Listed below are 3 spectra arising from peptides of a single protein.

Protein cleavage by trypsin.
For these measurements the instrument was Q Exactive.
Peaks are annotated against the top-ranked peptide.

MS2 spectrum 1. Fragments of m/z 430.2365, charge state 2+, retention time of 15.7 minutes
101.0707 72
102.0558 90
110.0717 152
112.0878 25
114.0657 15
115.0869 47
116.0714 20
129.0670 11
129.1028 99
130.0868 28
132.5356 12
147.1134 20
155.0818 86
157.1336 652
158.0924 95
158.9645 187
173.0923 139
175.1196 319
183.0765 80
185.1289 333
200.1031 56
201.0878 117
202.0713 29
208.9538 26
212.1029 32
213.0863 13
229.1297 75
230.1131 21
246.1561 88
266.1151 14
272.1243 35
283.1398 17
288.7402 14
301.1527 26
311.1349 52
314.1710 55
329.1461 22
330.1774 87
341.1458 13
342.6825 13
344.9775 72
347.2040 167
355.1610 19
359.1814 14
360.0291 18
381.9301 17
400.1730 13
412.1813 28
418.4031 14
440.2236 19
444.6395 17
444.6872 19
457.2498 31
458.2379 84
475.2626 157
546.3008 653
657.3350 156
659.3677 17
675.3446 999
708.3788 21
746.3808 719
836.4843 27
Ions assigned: 675.3446 [y6], 746.3808 [y7], 546.3008 [y5], 157.1336 [a2], 185.1289 [b2], 175.1196 [y1], 347.2040 [y3], 475.2626 [y4], 657.3350 [y6-H2O], 173.0923 [int TA], 201.0878 [int AE], 158.0924 [y1-NH3], 102.0558 [imm E], 246.1561 [y2], 330.1774 [y3-NH3], 155.0818 [int TA-H2O], 458.2379 [y4-NH3], 183.0765 [int AE-H2O], 229.1297 [y2-NH3], 101.0707 [imm Q], 200.1031 [int AQ], 314.1710 [b3], 311.1349 [int EAQ-H2O], 272.1243 [int AEA], 212.1029 [int QT-H2O], 457.2498 [y4-H2O], 301.1527 [int AQT], 112.0878 [imm R-NH3], 329.1461 [int EAQ], 230.1131 [int QT], 283.1398 [int AQT-H2O]
Best match: LAEAQTAR
Probability: 0.99
Lower-ranked matches: none close

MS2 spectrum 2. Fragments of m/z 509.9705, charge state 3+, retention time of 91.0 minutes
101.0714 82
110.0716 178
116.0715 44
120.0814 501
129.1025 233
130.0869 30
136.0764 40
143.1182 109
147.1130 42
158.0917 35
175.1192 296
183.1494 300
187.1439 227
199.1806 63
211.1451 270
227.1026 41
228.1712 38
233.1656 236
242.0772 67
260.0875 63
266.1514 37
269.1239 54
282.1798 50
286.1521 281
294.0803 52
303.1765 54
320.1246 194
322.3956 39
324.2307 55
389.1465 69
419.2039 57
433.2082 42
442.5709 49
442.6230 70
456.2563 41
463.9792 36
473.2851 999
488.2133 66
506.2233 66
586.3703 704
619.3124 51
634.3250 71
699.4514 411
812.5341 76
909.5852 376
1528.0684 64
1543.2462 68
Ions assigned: 473.2851 [y4], 586.3703 [y5], 120.0814 [imm F], 699.4514 [y6], 909.5852 [y8], 183.1494 [int PL-CO], 175.1192 [y1], 286.1521 [y2-NH3], 211.1451 [int PL], 233.1656 [a2], 320.1246 [int FGD], 101.0714 [imm Q], 812.5341 [y7], 242.0772 [int GDS-H2O], 260.0875 [int GDS], 324.2307 [int PLL], 303.1765 [y2], 619.3124 [b6], 433.2082 [b4], 456.2563 [y4-NH3], 158.0917 [y1-NH3]
Best match: IFGDSVPLLIGIQR
Probability: 0.99
Lower-ranked matches: none close

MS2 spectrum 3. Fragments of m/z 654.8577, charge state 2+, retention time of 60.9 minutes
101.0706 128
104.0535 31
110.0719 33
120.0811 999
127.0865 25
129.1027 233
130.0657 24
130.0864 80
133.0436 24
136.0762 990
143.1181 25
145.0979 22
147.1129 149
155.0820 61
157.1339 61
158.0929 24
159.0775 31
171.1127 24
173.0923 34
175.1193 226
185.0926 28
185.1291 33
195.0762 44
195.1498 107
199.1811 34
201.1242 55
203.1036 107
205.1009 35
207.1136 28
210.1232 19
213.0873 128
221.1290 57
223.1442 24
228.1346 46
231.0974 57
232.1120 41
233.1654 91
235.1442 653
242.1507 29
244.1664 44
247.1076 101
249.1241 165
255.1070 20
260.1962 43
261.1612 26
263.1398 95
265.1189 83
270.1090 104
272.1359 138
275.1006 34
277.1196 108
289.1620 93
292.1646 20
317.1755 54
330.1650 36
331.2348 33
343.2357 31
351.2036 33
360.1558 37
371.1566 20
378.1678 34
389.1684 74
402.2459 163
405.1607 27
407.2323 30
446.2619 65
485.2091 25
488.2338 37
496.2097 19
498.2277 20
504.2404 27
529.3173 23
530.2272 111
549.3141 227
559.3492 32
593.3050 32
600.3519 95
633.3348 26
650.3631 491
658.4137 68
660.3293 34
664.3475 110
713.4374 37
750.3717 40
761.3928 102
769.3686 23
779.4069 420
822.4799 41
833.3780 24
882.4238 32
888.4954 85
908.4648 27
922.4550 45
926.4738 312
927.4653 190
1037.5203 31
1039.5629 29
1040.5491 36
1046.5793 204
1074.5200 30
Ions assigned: 136.0762 [imm Y], 235.1442 [a2], 129.1027 [y1-H2O], 1046.5793 [y10], 147.1129 [y1], 263.1398 [b2], 888.4954 [y8], 130.0864 [y1-NH3], 389.1684 [int SATE], 658.4137 [y6], 446.2619 [y4], 260.1962 [y2], 750.3717 [b7], 330.1650 [int TEV], 331.2348 [y3], 559.3492 [y5], 504.2404 [b5-H2O]
Best match: YVSATEVIDALK
Probability: 0.99
Lower-ranked matches: none close
Looks chimeric with: VYKETETALFETFINR (3+), giving 175.1193 [y1], 289.1620 [y2], 402.2459 [y3], 549.3141 [y4], 650.3631 [y5], 779.4069 [y6], 922.4550 [b8], 926.4738 [y7], 1039.5629 [y8]

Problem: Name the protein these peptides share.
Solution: SSD domain-containing protein (HMPREF9195_00401, A0AA87NNA2, Treponema medium).

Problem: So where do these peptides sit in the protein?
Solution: IFGDSVPLLIGIQR (62-75), LAEAQTAR (621-628), YVSATEVIDALK (632-643).

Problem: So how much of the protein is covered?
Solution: The protein has 922 residues and they cover 34 of them (4%).